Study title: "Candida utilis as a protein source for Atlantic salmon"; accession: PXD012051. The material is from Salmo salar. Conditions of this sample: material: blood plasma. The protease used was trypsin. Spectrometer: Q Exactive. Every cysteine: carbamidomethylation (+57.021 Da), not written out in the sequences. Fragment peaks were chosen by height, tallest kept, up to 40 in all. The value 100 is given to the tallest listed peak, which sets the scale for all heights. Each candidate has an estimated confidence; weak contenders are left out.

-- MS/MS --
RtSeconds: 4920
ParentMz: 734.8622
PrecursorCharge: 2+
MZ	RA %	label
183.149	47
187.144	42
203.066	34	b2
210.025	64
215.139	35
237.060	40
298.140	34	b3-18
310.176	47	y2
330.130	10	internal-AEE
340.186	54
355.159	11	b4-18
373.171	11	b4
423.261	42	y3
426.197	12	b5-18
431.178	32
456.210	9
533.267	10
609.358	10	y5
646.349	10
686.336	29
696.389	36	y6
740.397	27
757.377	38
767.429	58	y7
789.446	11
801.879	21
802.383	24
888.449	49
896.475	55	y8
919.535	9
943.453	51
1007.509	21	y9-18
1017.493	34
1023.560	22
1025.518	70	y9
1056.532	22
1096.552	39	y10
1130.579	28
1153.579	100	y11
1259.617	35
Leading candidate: N(deam)SLGAEEASSVLYK
Probability: 98%
Not ruled out: n/a
Mods: deamidation on N1
Precursor mass error: +0.4 ppm
Backbone bonds with an ion: 10 of 13
From protein: LOW QUALITY PROTEIN: complement factor I (cfi, A0ABM3EF61)
Protein's organism: Salmo salar
Neutral mass: 1467.710 Da
Order not shown by the fragments: N1-S2, S10-V11, Y13-K14